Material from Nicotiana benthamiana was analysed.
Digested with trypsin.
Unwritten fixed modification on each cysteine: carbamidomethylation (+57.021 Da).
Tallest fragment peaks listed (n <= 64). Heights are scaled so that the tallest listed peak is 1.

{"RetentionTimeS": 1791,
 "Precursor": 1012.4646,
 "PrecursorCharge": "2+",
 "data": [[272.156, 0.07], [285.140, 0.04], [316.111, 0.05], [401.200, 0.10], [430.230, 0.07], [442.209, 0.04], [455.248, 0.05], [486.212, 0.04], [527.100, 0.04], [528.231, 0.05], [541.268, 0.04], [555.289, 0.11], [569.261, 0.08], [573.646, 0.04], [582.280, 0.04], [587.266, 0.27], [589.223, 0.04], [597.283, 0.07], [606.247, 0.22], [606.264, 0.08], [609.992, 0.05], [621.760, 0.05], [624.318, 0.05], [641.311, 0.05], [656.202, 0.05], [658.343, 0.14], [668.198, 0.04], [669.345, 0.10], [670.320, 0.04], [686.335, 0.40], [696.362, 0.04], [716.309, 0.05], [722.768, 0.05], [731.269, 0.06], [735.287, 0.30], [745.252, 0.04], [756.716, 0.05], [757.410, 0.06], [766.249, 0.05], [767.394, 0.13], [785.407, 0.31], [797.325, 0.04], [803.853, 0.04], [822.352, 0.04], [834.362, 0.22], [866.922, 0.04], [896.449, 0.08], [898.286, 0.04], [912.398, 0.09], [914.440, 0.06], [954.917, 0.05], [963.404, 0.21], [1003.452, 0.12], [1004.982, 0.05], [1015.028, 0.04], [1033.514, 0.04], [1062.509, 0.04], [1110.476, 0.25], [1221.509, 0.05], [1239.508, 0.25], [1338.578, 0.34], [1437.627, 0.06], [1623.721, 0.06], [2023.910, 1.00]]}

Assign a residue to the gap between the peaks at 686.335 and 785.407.
The peaks are 99.072 apart, matching valine (V) with residue mass 99.068.

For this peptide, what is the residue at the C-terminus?
It is arginine (R).

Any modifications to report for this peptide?
Modifications to report: none.

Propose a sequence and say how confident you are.
* SLAEGEVVEFEVESGDDGR: 0.99

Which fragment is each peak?
606.247 (y6); 735.287 (y7); 834.362 (y8); 963.404 (y9); 1110.476 (y10); 1239.508 (y11); 1338.578 (y12); 1437.627 (y13); 1623.721 (y15); 912.398 (y17²⁺); 272.156 (b3); 401.200 (b4); 587.266 (b6); 686.335 (b7); 785.407 (b8); 914.440 (b9); 589.223 (y6-NH3); 1221.509 (y11-H2O); 803.853 (y15-NH3²⁺); 569.261 (b6-H2O); 767.394 (b8-H2O); 896.449 (b9-H2O); 658.343 (a7); 757.410 (a8); 1003.452 (parent-H2O²⁺); 2023.910 (parent); 316.111 (internal-EGE)

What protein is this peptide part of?
Glycine-rich protein 2-like (LOC104244975, A0A1U7Y3Y3, Nicotiana sylvestris), residues 50 to 68; number of other genes with the same peptide: 2.

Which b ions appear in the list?
b3, b4, b6, b7, b8 and b9.

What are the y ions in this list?
y6, y7, y8, y9, y10, y11, y12, y13, y15 and y17.

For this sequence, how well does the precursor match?
Calc. m/z 1012.4582, error +6.3 ppm.